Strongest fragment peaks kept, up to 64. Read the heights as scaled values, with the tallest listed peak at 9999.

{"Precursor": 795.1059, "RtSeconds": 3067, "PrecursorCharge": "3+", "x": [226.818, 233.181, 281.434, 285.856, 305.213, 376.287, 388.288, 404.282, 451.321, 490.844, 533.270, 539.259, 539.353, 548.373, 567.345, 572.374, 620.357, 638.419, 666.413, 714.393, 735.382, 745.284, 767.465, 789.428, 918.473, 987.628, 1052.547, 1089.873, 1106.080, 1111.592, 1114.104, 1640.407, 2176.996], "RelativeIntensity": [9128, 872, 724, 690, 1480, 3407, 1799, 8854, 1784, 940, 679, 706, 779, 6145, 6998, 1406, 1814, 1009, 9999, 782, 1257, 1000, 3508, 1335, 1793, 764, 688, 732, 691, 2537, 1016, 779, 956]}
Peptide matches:
1. [+304.2071]-VTN[+0.9840]DNNNYYK[+304.2071]PK[+304.2071] (confidence 0.98)
Modified residues: a TMTpro tag on the N-terminus, deamidation on N3, a TMTpro tag on K10 and a TMTpro tag on K12; Molecular formula: C88[13C]21H170N20[15N]6O32; Intensity explained: 39%; Precursor neutral mass: 2382.296 Da; Order taken from the database: T2-N3, N5-Y8
Peak annotations: intact tag (305.21), a1 (376.29), b1 (404.28), y1 (451.32), y3++ (490.84), y2 (548.37), y4++ (572.37), b3 (620.36), b4 (735.38), p-NH3+++ (789.43), b10++ (918.47)

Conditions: Protein cleavage by trypsin. For these measurements the instrument was Orbitrap Fusion Lumos.